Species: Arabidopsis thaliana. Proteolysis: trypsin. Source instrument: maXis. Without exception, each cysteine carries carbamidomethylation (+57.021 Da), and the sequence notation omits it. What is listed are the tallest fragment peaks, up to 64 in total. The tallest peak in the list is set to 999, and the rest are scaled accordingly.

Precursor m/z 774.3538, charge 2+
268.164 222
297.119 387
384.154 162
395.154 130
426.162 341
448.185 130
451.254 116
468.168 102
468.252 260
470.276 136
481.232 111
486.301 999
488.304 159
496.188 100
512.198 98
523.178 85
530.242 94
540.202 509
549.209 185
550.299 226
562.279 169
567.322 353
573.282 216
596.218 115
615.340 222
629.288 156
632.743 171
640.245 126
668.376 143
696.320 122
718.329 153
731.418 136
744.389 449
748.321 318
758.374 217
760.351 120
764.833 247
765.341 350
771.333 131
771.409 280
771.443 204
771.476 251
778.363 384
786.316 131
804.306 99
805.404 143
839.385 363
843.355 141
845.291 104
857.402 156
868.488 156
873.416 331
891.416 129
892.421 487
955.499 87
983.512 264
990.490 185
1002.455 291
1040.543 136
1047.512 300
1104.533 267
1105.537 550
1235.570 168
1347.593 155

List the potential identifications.
EANEGGVM[Oxidation]EEPLTR
Confidence in the match: 0.99

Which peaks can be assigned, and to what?
mz,ion
486.301,y4
615.340,y5
744.389,y6
891.416,y7
990.490,y8
1047.512,y9
1104.533,y10
804.306,b8
873.416,y7-H2O
983.512,y9-CH4SO
297.119,b3-H2O
426.162,b4-H2O
540.202,b6-H2O
640.245,b7-NH3
786.316,b8-H2O
765.341,prec-H2O^2

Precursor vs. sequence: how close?
The deviation from the calculated m/z of 774.3539 is -0.2 ppm.